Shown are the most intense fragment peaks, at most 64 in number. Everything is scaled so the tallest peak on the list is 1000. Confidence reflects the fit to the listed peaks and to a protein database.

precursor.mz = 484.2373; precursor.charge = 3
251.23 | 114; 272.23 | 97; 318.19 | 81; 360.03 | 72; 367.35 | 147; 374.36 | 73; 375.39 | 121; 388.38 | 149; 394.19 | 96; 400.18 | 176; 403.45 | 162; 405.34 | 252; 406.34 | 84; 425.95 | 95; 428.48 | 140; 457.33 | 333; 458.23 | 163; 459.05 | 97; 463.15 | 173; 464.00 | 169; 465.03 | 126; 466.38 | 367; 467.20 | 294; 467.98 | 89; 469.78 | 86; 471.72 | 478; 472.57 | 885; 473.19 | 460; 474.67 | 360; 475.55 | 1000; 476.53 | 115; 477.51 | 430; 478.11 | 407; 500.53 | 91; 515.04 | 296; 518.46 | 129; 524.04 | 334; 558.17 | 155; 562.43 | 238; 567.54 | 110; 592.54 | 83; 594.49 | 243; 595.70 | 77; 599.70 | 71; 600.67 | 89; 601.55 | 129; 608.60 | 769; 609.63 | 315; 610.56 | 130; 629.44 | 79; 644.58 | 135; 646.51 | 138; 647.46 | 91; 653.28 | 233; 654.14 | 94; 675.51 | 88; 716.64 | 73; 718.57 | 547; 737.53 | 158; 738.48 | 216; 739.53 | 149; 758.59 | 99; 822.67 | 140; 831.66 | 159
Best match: RDDLTGM(ox)QLSGNK
Estimated probability: 0.99
PTMs: oxidation on M7
Elemental formula: C57H99N19O23S
Calculated monoisotopic mass: 1449.6882 Da
Precursor mass error: +1.3 ppm
Share of listed intensity explained: 11%
Cleavages seen: 6 of 12
Measured neutral mass: 1449.690 Da
Peak annotations:
- b9^2+, 524.04
- y4, 405.34
- b7^2+, 403.45
- y5, 518.46
- b10^2+, 567.54
- b2, 272.23
- y8^2+, 425.95
- y4 13C, 406.34
- y3, 318.19
- y6-17, 629.44

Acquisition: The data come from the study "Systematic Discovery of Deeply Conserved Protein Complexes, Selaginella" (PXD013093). Derived from Selaginella moellendorffii. Cleaved with trypsin. MS/MS acquired on Orbitrap Fusion Lumos. Low-resolution MS/MS; allow 0.5 m/z on fragment masses.